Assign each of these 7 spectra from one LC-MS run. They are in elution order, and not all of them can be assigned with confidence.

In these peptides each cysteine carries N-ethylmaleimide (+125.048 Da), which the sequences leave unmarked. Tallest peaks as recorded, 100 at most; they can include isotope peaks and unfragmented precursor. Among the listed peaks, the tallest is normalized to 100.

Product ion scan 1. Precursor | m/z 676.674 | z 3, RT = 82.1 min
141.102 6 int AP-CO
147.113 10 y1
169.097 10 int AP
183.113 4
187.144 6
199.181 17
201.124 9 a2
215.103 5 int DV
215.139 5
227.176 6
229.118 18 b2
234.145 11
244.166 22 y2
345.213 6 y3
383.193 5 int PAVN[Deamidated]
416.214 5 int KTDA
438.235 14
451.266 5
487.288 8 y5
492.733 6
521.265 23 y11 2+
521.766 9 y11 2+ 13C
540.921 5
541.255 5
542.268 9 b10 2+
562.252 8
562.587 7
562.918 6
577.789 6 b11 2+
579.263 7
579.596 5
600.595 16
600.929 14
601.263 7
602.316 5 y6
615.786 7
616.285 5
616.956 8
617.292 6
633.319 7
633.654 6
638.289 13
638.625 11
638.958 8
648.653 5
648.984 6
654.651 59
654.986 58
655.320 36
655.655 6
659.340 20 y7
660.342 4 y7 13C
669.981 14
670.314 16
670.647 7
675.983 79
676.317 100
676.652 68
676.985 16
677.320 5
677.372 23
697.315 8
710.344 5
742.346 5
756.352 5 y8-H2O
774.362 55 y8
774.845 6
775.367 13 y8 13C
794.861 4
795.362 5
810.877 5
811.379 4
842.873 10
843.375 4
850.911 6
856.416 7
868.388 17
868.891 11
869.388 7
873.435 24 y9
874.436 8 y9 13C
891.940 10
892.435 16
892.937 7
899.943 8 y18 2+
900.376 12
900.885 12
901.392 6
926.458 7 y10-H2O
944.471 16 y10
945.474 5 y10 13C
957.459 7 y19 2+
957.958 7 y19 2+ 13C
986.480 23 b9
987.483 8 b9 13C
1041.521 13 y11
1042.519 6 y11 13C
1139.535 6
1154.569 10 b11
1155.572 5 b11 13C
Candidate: IDVDQKTDAPAVN[Deamidated]GDAATPK isolated at M+1 (90%)
Modifications: deamidation on N13
Organism: Drosophila melanogaster

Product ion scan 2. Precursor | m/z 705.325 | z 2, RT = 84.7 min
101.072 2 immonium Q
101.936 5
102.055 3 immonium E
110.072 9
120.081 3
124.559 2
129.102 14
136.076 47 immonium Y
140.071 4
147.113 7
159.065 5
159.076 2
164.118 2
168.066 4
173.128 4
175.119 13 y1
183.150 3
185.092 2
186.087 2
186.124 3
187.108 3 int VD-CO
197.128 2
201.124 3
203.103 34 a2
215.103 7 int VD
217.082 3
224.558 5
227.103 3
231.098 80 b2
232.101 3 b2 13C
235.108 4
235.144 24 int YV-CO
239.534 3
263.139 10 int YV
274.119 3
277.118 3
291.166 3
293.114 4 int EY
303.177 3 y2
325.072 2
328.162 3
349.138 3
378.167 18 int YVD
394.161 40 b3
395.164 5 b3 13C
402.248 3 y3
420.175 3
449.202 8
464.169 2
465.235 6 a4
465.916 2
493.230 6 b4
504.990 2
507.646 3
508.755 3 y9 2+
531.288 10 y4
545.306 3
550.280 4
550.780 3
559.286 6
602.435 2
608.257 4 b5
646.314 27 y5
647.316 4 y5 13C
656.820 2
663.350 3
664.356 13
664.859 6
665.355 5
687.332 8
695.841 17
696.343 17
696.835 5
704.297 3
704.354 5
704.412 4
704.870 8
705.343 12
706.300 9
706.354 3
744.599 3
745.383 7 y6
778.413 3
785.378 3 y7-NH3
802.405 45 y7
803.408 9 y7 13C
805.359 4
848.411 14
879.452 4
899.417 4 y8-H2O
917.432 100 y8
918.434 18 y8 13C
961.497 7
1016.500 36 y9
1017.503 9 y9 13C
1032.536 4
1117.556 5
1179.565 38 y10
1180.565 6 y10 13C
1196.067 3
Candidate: TEYVDGVDEVQR (90%)
Modifications: none
Organism: Drosophila melanogaster

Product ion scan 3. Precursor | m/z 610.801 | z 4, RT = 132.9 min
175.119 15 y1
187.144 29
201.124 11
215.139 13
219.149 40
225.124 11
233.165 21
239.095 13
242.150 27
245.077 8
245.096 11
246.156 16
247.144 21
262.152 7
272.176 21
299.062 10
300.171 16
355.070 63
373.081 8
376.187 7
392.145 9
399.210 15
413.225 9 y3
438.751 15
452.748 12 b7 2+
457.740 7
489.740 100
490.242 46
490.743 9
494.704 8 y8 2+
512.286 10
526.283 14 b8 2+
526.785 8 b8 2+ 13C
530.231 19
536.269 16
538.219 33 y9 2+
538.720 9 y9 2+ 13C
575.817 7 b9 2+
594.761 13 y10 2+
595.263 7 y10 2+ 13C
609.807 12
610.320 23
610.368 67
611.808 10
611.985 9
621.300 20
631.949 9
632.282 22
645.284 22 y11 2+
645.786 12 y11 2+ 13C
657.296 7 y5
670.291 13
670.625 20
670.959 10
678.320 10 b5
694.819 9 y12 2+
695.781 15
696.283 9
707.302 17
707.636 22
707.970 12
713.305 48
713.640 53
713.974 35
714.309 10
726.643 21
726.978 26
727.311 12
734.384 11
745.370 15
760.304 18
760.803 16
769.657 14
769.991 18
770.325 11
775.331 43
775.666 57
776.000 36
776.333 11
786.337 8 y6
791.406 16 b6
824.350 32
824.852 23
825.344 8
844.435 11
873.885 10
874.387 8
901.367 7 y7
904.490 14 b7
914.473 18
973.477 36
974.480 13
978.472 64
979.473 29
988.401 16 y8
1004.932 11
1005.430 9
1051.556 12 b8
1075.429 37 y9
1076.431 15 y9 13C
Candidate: KYRDDILFVTISSDEEDHTR isolated at M+1 (99%)
Modifications: none
Organism: Drosophila melanogaster

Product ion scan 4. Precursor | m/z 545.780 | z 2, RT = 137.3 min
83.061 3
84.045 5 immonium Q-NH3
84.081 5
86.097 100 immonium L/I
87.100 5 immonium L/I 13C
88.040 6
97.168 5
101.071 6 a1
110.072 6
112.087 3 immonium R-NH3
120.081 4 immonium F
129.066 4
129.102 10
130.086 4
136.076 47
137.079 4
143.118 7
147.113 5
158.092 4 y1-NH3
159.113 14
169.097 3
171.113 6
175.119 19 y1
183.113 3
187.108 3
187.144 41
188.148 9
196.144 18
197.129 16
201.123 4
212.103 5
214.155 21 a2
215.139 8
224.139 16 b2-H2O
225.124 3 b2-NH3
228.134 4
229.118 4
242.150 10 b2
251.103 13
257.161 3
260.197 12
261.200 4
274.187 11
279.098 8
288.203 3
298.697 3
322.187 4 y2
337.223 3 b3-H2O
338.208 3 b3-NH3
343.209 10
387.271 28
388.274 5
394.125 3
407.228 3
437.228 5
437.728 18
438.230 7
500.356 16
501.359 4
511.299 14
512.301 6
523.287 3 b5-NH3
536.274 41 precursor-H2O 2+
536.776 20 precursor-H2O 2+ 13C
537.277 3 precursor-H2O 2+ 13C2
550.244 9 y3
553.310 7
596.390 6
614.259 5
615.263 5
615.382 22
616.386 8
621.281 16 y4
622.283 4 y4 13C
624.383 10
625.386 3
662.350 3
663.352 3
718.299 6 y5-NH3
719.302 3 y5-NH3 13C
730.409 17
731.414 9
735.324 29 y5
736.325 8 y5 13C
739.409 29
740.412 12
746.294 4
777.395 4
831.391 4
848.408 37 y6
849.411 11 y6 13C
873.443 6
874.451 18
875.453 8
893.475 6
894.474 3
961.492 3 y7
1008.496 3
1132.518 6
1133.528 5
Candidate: QLLNACFR isolated at M+1 (99%)
Modifications: only the fixed ones
Organism: Drosophila melanogaster

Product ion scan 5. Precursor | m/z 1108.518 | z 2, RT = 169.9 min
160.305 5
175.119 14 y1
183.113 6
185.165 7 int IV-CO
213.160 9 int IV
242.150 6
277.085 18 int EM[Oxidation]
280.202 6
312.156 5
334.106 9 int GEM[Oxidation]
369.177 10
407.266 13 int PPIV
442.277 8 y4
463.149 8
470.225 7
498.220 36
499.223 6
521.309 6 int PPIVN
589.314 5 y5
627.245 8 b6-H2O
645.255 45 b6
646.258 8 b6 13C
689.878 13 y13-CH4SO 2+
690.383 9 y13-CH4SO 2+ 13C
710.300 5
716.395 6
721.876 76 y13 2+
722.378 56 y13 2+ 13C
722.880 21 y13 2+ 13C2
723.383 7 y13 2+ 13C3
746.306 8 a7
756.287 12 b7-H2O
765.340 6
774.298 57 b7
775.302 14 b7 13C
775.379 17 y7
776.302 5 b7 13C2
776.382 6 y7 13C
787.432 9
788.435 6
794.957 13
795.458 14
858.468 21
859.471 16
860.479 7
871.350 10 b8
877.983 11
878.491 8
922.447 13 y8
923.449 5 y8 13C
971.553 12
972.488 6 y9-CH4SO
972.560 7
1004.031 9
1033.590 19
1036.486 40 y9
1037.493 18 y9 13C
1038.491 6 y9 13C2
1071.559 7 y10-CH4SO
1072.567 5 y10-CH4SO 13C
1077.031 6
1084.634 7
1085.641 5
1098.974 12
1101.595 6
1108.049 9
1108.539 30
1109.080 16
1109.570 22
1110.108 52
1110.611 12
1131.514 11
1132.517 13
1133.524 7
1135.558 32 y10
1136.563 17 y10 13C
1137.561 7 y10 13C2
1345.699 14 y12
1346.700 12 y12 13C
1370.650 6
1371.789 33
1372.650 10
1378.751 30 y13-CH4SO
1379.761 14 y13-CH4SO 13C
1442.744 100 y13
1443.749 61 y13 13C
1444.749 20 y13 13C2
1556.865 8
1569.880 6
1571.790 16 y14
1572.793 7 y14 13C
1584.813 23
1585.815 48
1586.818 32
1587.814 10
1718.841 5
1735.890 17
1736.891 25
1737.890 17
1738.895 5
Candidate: [Acetyl]-VGEGEMEPPIVNFGEM[Oxidation]GPIR (70%)

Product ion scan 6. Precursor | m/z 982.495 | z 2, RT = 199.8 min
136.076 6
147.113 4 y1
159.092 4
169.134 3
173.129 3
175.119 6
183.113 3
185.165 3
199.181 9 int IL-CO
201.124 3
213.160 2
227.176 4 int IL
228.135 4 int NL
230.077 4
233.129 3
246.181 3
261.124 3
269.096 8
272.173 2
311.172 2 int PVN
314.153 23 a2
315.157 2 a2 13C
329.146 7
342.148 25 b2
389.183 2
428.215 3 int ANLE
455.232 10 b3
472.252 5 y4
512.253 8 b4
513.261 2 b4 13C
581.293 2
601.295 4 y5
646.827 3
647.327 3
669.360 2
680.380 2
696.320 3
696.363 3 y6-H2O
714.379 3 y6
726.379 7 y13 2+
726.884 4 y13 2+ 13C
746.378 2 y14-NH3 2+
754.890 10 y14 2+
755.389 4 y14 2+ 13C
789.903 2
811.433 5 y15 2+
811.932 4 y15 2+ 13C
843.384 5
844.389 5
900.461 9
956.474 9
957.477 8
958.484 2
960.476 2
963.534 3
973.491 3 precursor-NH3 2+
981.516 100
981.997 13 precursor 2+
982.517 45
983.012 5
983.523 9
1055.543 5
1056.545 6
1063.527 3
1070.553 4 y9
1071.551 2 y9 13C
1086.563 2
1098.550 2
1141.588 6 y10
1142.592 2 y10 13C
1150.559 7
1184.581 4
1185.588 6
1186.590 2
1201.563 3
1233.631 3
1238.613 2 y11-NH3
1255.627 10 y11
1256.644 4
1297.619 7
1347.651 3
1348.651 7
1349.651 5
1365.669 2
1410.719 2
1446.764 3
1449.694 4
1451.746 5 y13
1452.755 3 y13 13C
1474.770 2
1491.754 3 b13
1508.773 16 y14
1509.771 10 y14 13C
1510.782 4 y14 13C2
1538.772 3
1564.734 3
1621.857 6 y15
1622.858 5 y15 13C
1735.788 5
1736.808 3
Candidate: CILGPVNANLELETSHK isolated at M+1 (90%)
Modifications: only the fixed ones
Organism: Drosophila melanogaster

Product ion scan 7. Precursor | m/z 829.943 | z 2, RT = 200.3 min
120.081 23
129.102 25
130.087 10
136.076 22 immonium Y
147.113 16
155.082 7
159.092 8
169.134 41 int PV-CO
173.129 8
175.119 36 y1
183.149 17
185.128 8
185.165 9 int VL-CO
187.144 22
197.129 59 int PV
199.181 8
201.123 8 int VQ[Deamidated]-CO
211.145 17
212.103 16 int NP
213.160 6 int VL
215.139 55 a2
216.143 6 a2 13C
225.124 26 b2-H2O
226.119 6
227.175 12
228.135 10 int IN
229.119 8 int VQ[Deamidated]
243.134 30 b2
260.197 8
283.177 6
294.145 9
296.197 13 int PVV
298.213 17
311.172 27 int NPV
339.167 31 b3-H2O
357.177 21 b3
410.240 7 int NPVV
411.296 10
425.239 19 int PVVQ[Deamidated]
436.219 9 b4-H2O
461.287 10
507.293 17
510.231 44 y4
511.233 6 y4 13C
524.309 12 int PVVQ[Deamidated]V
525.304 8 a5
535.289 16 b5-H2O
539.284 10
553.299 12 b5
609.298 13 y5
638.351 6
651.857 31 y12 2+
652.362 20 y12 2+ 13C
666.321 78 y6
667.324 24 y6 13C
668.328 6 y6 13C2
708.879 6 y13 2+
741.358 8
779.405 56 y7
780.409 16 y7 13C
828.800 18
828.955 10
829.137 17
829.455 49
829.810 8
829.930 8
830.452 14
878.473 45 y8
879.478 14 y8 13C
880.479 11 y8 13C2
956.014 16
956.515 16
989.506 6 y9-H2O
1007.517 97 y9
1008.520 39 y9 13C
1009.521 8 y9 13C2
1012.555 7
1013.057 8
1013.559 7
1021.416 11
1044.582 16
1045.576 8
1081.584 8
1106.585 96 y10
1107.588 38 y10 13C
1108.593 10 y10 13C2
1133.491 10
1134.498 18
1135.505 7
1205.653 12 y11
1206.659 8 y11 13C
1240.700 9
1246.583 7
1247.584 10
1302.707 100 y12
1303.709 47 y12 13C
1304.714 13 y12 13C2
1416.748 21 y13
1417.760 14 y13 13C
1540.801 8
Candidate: EINPVVQ[Deamidated]VLGVGYDR (99%)
Modifications: deamidation on Q7

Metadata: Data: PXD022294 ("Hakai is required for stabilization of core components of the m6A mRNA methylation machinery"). The sample derives from Drosophila melanogaster. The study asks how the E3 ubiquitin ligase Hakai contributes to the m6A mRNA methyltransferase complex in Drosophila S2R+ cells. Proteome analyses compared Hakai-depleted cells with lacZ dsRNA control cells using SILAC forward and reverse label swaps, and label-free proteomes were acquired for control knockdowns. Sample details: strain: S2R+; material: cells; genotype: control knockdown (lacZ dsRNA). The digest was prepared with trypsin. Spectra were acquired by HCD fragmentation; the instrument was Q Exactive Plus.